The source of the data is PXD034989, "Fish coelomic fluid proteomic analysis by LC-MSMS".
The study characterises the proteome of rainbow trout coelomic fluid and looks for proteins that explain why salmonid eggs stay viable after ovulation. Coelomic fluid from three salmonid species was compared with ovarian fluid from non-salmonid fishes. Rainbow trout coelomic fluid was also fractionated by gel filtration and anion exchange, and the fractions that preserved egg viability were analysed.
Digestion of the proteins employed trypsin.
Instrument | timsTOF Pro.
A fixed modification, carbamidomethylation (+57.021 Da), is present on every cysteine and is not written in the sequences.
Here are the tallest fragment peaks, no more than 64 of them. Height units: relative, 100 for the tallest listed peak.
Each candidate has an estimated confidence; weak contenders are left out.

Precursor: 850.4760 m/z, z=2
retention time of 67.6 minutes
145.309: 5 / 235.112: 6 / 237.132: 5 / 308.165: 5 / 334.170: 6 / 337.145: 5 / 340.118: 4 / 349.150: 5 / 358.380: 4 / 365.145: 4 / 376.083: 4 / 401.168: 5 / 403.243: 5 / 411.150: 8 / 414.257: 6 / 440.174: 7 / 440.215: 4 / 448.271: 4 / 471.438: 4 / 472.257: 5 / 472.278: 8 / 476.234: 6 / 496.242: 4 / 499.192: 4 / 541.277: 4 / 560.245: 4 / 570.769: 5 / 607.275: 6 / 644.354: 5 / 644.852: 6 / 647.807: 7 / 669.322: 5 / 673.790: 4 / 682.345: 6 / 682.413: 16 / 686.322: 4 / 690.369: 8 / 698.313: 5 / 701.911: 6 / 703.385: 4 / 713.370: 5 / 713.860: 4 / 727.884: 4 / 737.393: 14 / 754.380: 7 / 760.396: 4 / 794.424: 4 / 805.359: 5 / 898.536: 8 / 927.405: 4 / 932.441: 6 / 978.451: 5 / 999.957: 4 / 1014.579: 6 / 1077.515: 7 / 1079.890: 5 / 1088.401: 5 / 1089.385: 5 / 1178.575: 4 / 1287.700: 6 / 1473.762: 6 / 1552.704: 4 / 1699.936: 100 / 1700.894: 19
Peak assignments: 1699.936 -> precursor, 682.413 -> y6, 737.393 -> y12^2, 472.278 -> y4, 644.852 -> y11^2 isotope, 1287.700 -> y11, 1473.762 -> y12, 644.354 -> y11^2, 727.884 -> b12^2
Sequence: IIWFQDSKPLPEVK
Chance of being right: 90%
Modifications: none
Molecular formula: C82H126N18O21
Calculated mass: 1698.9345 Da
Mass error: +1.7 ppm
Bond coverage: 5 of 13
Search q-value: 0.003
Observed mass: 1698.937 Da
Residues the ladder does not order: F4-K8, P9-L10, P11-E12, V13-K14